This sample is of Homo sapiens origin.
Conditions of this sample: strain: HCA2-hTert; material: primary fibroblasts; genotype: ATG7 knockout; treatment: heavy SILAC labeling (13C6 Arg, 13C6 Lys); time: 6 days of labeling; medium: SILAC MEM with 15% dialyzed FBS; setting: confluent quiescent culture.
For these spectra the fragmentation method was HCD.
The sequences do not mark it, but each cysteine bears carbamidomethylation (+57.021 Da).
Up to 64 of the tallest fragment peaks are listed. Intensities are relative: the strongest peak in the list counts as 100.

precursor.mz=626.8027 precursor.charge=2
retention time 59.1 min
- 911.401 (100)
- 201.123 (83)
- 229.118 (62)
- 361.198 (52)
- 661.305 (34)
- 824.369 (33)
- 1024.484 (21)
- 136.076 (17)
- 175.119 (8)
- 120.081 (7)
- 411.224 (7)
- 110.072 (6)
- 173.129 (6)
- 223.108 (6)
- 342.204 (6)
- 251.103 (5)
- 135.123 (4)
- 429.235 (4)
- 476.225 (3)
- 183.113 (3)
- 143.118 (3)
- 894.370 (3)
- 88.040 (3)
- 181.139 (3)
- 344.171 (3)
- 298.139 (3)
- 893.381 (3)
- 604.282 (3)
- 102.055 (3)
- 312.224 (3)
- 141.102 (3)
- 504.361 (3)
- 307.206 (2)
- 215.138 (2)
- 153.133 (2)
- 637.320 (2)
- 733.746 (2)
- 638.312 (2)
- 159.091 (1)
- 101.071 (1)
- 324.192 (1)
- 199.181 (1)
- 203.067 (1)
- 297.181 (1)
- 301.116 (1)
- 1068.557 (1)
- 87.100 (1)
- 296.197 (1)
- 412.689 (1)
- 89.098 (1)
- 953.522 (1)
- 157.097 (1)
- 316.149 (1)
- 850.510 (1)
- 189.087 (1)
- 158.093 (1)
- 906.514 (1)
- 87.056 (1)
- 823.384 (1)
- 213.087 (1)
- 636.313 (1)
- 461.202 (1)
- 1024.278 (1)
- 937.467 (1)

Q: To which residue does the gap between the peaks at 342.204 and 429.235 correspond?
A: It works out to 87.031, which fits serine (S) (residue mass 87.032).

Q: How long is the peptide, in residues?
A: It has 10 residues.

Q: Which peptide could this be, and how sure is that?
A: DLISYGQDWR [0.99]

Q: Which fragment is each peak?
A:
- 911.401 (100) y7
- 201.123 (83) a2
- 229.118 (62) b2
- 361.198 (52) y2
- 661.305 (34) y5
- 824.369 (33) y6
- 1024.484 (21) y8
- 136.076 (17) imm. Y
- 175.119 (8) y1
- 120.081 (7) ?
- 411.224 (7) b4-18
- 110.072 (6) ?
- 173.129 (6) ?
- 223.108 (6) int(SY-28)
- 342.204 (6) b3
- 251.103 (5) int(SY)
- 135.123 (4) ?
- 429.235 (4) b4
- 476.225 (3) y3
- 183.113 (3) ?
- 143.118 (3) ?
- 894.370 (3) y7-17
- 88.040 (3) a1
- 181.139 (3) ?
- 344.171 (3) y2-17
- 298.139 (3) ?
- 893.381 (3) ?
- 604.282 (3) y4
- 102.055 (3) ?
- 312.224 (3) ?
- 141.102 (3) ?
- 504.361 (3) ?
- 307.206 (2) ?
- 215.138 (2) ?
- 153.133 (2) ?
- 637.320 (2) ?
- 733.746 (2) ?
- 638.312 (2) ?
- 159.091 (1) imm. W
- 101.071 (1) imm. Q
- 324.192 (1) b3-18
- 199.181 (1) ?
- 203.067 (1) ?
- 297.181 (1) ?
- 301.116 (1) int(GQD)
- 1068.557 (1) ?
- 87.100 (1) ?
- 296.197 (1) ?
- 412.689 (1) y6(2+)
- 89.098 (1) ?
- 953.522 (1) ?
- 157.097 (1) ?
- 316.149 (1) ?
- 850.510 (1) ?
- 189.087 (1) ?
- 158.093 (1) y1-17
- 906.514 (1) ?
- 87.056 (1) ?
- 823.384 (1) ?
- 213.087 (1) ?
- 636.313 (1) ?
- 461.202 (1) ?
- 1024.278 (1) ?
- 937.467 (1) ?

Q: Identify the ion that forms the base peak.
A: It is y7 at m/z 911.401: the last 7 residues (SYGQDWR), charge 1+.